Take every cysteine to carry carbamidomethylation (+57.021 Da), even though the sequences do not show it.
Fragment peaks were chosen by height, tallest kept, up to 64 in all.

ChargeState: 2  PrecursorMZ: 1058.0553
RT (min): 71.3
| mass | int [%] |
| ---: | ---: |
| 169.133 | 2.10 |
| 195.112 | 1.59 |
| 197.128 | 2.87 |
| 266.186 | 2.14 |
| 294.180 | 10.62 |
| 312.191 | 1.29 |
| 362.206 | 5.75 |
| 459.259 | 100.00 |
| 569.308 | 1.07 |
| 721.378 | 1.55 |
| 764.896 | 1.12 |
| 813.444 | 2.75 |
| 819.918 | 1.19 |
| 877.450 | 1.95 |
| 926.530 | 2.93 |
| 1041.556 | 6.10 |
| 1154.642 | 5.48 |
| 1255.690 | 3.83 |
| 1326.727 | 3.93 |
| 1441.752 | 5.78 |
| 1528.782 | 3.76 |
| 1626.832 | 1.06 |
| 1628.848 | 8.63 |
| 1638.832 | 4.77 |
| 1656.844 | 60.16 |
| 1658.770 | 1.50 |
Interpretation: VSLERLDLDLTADSQPPVF
Confidence in the match: confident, 99%
Modifications: none
Formula: C94H151N23O32
Calculated monoisotopic mass: 2114.0895 Da
Intensity explained: 98%
Bond coverage: 10 of 18
Protein match: Transcription intermediary factor 1-beta (TRIM28, Q13263)
Residues: 488-506
Precursor neutral mass: 2114.096 Da
Specificity: one end was not made by the enzyme
Ions assigned:
int. PV-CO: 169.133
int. PP: 195.112
int. PV: 197.128
int. PPV: 294.180
y3: 362.206
y4: 459.259
b10-NH3++: 569.308
b13++: 721.378
b14++: 764.896
b7: 813.444
b15-H2O++: 819.918
b16++: 877.450
b8: 926.530
b9: 1041.556
b10: 1154.642
b11: 1255.690
b12: 1326.727
b13: 1441.752
b14: 1528.782
a15: 1628.848
b15-H2O: 1638.832
b15: 1656.844

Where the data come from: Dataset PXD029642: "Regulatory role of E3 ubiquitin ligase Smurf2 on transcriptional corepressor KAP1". Species of origin: Homo sapiens. Recorded for this sample: strain: HEK293T; material: cells; genotype: FLAG-KAP1 overexpression. Enzymatic digestion was performed using trypsin. Data were collected with HCD fragmentation on Q Exactive.